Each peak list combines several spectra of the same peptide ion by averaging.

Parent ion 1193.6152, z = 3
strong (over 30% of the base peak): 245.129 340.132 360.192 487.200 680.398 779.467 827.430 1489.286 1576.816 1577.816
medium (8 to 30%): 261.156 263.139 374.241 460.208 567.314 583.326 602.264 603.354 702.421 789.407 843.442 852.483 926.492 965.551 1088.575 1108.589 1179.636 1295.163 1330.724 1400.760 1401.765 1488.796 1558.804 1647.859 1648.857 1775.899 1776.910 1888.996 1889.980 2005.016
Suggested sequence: QQSDKLFKPGM[+15.9949]TVVDLGAAPGGWSQYVVTQIGGK
Estimated probability: 0.90
Modifications: oxidation on M11
Formula: C160H252N42O49S
Protein match: Ribosomal RNA large subunit methyltransferase E (rlmE, P0C0R7)
Position in protein: 43-76
Protein's organism: Escherichia coli
What each peak is: 1577.816 [y15 M+1]; 1576.816 [y15]; 603.354 [y6]; 1558.804 [b14-NH3]; 702.421 [y7]; 1648.857 [y16 M+1]; 1889.980 [y19 M+1]; 1776.910 [y18 M+1]; 261.156 [y3]; 1647.859 [y16]; 374.241 [y4]; 1888.996 [y19]; 1775.899 [y18]; 1179.636 [y11]

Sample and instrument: Sample origin: Escherichia coli. Precursor fragmentation: HCD.